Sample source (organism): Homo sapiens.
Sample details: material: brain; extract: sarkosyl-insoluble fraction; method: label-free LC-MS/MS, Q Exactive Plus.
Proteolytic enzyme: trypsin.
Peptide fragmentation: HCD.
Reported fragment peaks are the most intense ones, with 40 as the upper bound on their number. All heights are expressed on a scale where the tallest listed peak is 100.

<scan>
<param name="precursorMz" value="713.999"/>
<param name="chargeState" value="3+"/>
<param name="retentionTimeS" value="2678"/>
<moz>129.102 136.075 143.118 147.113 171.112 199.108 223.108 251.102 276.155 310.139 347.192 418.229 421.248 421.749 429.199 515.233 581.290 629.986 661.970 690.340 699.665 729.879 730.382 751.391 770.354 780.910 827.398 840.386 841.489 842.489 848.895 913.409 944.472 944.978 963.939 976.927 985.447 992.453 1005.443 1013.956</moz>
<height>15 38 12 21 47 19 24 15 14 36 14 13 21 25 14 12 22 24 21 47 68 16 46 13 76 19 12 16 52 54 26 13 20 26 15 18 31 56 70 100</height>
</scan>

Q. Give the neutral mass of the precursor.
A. Take the m/z, subtract 1.00728, multiply what remains by 3, and you get 2138.975 Da.

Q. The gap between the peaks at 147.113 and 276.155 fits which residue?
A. Gap of 129.042 observed, consistent with residue mass 129.043 for glutamate (E).

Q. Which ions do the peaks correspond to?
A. y1-H2O at 129.102, immonium Y at 136.075, a2 at 143.118, y1 at 147.113, b2 at 171.112, y2 at 276.155, y3 at 347.192, y4 at 418.229, y5 at 581.290, y12(2+) at 690.340, y7 at 751.391, y13(2+) at 770.354, y14-NH3(2+) at 840.386, y14(2+) at 848.895, y17-NH3(2+) at 976.927, y17(2+) at 985.447, y18-NH3(2+) at 1005.443, y18(2+) at 1013.956

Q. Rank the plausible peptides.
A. IGGSER[Deamidated]C[Carbamidomethyl]PRC[Carbamidomethyl]SQAVYAAEK - 0.90

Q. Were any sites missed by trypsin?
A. n = 1; after R9.